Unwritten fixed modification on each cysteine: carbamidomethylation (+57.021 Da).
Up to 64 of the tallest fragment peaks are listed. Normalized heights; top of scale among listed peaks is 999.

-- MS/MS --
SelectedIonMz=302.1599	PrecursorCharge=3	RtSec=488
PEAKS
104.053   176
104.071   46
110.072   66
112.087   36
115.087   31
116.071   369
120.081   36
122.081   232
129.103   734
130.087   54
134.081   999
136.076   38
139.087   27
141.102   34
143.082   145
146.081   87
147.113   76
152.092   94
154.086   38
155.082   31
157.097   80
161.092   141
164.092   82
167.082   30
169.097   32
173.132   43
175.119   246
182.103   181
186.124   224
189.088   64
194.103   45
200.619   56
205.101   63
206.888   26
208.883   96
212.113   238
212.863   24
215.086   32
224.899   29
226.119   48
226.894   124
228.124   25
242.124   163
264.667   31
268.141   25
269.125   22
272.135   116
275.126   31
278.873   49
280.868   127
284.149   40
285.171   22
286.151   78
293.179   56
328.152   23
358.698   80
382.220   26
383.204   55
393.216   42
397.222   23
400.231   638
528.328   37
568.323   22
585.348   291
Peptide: STMGKPQR (99%)
PTMs: none
Chemical formula: C36H65N13O12S
Precursor mass error: -1.9 ppm
Cleavages seen: 6 of 7
Neutral mass: 903.458 Da
Order not shown by the fragments: S1-T2
Peak assignments:
175.119  y1
152.092  y2++
400.231  y3
200.619  y3++
528.328  y4
264.667  y4++
585.348  y5
293.179  y5++
358.698  y6++
189.088  b2
286.151  y2-NH3
382.220  y3-H2O
383.204  y3-NH3
568.323  y5-NH3
161.092  a2
104.053  Imm-M
112.087  Imm-R-NH3

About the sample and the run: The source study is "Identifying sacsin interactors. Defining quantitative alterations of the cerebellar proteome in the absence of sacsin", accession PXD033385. Species listed for the study: Homo sapiens and Mus musculus. Sample conditions: strain: SH-SY5Y; material: SH-SY5Y cells differentiated into neurons; genotype: SACS knockout; treatment: anti-sacsin immunoprecipitation; extract: sacsin immunoprecipitation eluate; method: Q Exactive HF. The protease used was trypsin. Method used for fragmentation: HCD.